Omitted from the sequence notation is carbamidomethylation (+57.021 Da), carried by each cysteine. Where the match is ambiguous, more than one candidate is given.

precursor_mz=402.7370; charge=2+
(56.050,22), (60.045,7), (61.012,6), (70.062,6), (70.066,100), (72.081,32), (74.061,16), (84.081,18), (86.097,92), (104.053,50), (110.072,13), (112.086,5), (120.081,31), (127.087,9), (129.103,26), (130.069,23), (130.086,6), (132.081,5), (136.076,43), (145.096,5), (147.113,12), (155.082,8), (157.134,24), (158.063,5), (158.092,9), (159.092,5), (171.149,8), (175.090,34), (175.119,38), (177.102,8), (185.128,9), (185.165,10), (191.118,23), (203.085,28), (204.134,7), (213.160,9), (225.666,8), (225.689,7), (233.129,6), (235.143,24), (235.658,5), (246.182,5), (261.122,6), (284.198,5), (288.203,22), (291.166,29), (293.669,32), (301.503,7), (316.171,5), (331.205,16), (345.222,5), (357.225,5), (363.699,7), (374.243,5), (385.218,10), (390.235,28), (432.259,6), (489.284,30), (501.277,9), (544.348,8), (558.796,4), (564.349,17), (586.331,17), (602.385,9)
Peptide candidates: {"MALVVSGK": 0.99}
Calculated monoisotopic mass: 803.4575 Da | Explained intensity: 36% | Cleavages seen: 6 of 7 | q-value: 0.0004 | Protein: CoA ester lyase (OGH68_31135, A0ABY6IEN8) | Taxon: Streptomyces peucetius | Measured neutral mass: 803.459 Da | Order taken from the database: M1-A2
Annotation: 147.11 y1, 204.13 y2, 291.17 y3, 390.24 y4, 602.39 y6, 203.09 b2, 316.17 b3, 129.10 y1-H2O, 130.09 y1-NH3, 175.09 a2, 284.20 ALV internal, 60.05 imm S, 72.08 imm V, 84.08 imm K-NH3, 86.10 imm L/I, 104.05 imm M

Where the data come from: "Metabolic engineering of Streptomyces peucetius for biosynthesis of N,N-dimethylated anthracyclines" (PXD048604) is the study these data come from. Origin (species): Streptomyces peucetius subsp. caesius. Digestion: trypsin. MS instrument: Q Exactive HF | fragmentation: HCD.